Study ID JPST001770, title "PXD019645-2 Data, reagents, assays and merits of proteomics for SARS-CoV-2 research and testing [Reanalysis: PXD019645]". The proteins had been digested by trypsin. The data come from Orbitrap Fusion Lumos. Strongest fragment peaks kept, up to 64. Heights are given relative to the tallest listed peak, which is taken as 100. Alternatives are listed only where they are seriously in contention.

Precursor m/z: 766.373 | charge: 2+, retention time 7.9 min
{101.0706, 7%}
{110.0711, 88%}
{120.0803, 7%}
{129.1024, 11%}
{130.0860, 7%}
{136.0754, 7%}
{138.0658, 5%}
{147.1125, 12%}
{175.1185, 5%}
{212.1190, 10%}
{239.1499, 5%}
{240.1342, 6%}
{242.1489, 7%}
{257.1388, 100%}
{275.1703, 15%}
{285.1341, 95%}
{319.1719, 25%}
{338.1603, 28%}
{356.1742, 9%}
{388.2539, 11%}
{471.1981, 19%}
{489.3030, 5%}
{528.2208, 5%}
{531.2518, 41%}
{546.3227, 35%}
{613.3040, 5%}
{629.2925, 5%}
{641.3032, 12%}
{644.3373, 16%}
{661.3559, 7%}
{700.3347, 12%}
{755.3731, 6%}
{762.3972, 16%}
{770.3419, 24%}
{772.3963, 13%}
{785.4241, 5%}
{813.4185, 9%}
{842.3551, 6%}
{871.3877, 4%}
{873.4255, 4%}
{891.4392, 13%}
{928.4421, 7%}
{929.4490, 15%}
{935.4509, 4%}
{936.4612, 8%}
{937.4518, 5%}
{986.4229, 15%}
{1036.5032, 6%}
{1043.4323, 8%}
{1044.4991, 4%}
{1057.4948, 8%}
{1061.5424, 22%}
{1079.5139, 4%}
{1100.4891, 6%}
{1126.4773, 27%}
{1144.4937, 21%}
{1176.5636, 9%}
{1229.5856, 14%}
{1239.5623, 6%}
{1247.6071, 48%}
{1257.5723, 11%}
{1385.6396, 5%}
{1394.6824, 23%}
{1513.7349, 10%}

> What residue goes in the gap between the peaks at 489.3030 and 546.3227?
Spacing 57.0197 -> glycine (G), residue mass 57.0215.

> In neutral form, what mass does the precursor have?
Neutral mass = 2 × (m/z − 1.00728) = 1530.731 Da.

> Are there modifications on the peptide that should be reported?
No, none to report.

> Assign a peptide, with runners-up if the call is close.
HFADGLETDGTLQK
Confidence in the match: near certain

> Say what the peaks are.
147.1125 is y1 +K | 275.1703 is y2 +Q | 388.2539 is y3 +L | 489.3030 is y4 +T | 546.3227 is y5 +G | 661.3559 is y6 +D | 762.3972 is y7 +T | 891.4392 is y8 +E | 1061.5424 is y10 +GL | 1176.5636 is y11 +D | 1247.6071 is y12 +A | 1394.6824 is y13 +F | 285.1341 is b2 +HF | 356.1742 is b3 +A | 471.1981 is b4 +D | 528.2208 is b5 +G | 641.3032 is b6 +L | 770.3419 is b7 +E | 871.3877 is b8 +T | 986.4229 is b9 +D | 1043.4323 is b10 +G | 1144.4937 is b11 +T | 1257.5723 is b12 +L | 629.2925 is b12^2+ | 1385.6396 is b13 +Q | 129.1024 is y1-H2O | 130.0860 is y1-NH3 | 873.4255 is y8-H2O | 1229.5856 is y12-H2O | 338.1603 is b3-H2O | 1126.4773 is b11-H2O | 1239.5623 is b12-H2O | 257.1388 is a2 | 613.3040 is a6 | 242.1489 is LQ internal | 101.0706 is imm. Q | 110.0711 is imm. H | 120.0803 is imm. F

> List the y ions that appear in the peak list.
y1, y2, y3, y4, y5, y6, y7, y8, y10, y11, y12 and y13.

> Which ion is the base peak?
Peak m/z 257.1388 -> a2: the first 2 residues (HF), charge 1+, minus CO.

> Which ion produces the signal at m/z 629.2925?
m/z 629.2925 is labelled b12^2+, which refers to the first 12 residues (HFADGLETDGTL), charge 2+.

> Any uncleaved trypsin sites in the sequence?
None present.